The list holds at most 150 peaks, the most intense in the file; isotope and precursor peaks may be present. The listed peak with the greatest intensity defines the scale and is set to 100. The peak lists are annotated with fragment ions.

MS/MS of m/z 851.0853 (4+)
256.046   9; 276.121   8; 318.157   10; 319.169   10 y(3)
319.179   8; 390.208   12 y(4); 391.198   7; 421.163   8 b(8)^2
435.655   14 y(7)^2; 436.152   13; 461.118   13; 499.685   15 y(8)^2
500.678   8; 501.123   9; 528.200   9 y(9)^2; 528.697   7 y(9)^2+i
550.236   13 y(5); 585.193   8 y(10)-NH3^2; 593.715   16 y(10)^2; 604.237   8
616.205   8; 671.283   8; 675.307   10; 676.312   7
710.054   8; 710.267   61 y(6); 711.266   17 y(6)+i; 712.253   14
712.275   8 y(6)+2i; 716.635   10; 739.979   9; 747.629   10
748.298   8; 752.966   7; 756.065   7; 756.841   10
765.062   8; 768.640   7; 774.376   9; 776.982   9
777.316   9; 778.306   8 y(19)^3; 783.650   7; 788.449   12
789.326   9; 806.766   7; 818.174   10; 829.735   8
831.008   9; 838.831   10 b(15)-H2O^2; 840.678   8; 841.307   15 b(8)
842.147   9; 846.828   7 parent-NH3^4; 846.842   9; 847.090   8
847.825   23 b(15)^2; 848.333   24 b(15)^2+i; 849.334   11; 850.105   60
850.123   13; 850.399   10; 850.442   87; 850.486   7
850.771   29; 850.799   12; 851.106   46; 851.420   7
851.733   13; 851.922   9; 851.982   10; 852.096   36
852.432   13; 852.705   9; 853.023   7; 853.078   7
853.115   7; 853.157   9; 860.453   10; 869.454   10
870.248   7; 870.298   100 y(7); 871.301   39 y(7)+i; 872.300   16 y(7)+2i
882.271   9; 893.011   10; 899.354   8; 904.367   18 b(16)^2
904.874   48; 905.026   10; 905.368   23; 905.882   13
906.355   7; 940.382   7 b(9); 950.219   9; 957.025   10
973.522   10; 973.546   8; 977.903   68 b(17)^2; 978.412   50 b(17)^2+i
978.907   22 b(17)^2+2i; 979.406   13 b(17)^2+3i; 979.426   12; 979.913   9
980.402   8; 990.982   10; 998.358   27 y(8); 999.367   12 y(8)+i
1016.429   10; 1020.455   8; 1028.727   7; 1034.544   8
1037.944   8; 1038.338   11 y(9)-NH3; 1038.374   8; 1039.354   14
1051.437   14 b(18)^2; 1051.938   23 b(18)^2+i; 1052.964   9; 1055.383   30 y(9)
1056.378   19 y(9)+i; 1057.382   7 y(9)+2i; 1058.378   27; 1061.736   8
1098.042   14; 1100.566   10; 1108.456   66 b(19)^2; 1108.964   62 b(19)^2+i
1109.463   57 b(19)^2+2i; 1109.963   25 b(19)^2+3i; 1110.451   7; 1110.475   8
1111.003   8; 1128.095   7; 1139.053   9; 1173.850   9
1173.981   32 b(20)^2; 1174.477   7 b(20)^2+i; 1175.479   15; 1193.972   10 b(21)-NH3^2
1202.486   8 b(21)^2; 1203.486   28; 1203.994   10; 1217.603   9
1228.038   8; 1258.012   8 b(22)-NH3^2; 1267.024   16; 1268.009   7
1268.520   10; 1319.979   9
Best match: ADADMEHAVEQC(cam)HEALFFNMGQC(cam)C(cam)C(cam)AGSR
Assignment confidence: 99%
Precursor mass error: -3.7 ppm; Share of listed intensity explained: 45%; Specificity: one end was not made by the enzyme

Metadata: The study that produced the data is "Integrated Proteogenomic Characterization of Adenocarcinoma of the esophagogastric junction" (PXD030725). Sample species: Homo sapiens. Sample details: material: esophagogastric junction tissue. The digest was prepared with trypsin. Run on autoflex.